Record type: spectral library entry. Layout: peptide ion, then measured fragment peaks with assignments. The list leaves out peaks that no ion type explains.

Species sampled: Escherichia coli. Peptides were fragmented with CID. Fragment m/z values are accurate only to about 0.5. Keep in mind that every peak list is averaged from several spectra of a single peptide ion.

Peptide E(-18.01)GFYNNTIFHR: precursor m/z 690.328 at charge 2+
312.2 25 y2
451.2 16 a4 or y7^2
459.2 100 y3
460.2 20 y3 iso1
479.2 7 b4
532.7 10 y8^2
572.3 45 y4
573.3 16 y4 iso1
593.2 11 b5
606.3 12 y9^2
707.3 11 b6
769.4 9 y6-H2O
770.3 19 y6-NH3
771.4 5 y6-NH3 iso1
787.4 56 y6
788.4 19 y6 iso1
790.3 50 b7-H2O
808.3 29 b7
809.3 12 b7 iso1
884.4 16 y7-NH3
885.5 9 y7-NH3 iso1
901.4 36 y7
902.5 19 y7 iso1
903.4 25 b8-H2O
904.3 16 b8-H2O iso1
921.4 5 b8
1205.4 16 b10
1206.3 11 b10 iso1
ID confidence: confident, 99%

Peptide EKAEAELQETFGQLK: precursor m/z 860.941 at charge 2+
260.3 12 y2
445.3 17 y4
511.2 14 b5-H2O
592.4 30 y5
640.4 21 b6-H2O
658.4 16 b6
693.4 47 y6
694.5 13 y6 iso1
771.5 24 b7
796.7 37 y14^2
804.5 13 y7-H2O
822.5 78 y7
823.5 20 y7 iso1
851.9 99 p-H2O^2
950.5 71 y8
951.6 33 y8 iso1
1028.6 15 b9
1063.5 100 y9
1064.6 50 y9 iso1
1129.5 12 b10
1192.6 54 y10
1193.5 32 y10 iso1
1263.6 61 y11
1264.5 37 y11 iso1
1392.6 36 y12
1393.6 22 y12 iso1
1463.6 63 y13
1464.4 54 y13 iso1
1557.7 14 b14-NH3
ID confidence: confident, 99%